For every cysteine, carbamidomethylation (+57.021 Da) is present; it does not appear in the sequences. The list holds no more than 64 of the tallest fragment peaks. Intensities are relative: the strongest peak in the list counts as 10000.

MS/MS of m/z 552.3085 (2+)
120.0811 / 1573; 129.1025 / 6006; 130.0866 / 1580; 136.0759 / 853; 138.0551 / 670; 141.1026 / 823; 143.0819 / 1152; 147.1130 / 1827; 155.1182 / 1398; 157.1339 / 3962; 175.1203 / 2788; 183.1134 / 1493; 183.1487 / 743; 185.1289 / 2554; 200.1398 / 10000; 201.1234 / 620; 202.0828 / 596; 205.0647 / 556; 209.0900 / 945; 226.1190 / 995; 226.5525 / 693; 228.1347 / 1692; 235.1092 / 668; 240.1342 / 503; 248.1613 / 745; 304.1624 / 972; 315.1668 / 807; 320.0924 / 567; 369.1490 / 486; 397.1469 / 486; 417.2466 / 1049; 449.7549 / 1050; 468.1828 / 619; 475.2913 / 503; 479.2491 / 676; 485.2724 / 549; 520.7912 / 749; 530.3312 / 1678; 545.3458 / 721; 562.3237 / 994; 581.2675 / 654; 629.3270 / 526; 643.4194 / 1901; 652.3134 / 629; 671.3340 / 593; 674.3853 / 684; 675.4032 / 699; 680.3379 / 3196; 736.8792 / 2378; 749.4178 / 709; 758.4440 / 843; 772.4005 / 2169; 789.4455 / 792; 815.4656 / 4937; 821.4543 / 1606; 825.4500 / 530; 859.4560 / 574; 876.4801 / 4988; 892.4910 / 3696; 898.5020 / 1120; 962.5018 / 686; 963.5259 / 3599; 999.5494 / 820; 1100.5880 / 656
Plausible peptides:
1) NISNLSNLTK (0.90)
2) NISNISNLTK (0.10)
Precursor mass error: +3.8 ppm
Explained intensity: 33%
Bond coverage: 7 of 9
Source protein: K+ transport system, NAD-binding component (Ferpe_0050, H9U9L9)
Species: Fervidobacterium pennivorans
Precursor neutral mass: 1102.602 Da
Labelled peaks for the first candidate: 129.10: y1-H2O+ | 130.09: y1-NH3+ | 147.11: y1+ | 200.14: a2+ | 228.13: b2+ | 248.16: y2+ | 315.17: b3+ | 475.29: y4+ | 562.32: y5+ | 629.33: b6+ | 675.40: y6+ | 789.45: y7+ | 859.46: y8-NH3+ | 876.48: y8+

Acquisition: Sample origin: Fervidobacterium pennivorans DSM 9078. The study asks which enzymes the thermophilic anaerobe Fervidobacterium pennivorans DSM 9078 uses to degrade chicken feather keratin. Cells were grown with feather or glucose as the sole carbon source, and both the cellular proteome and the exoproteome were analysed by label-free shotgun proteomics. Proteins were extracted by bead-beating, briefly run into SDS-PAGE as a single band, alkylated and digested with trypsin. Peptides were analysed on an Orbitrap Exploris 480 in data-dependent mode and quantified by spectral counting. Sample details: strain: DSM 9078; genome: CP003260. The digesting enzyme was trypsin. Mass spectrometer used: Orbitrap Exploris 480.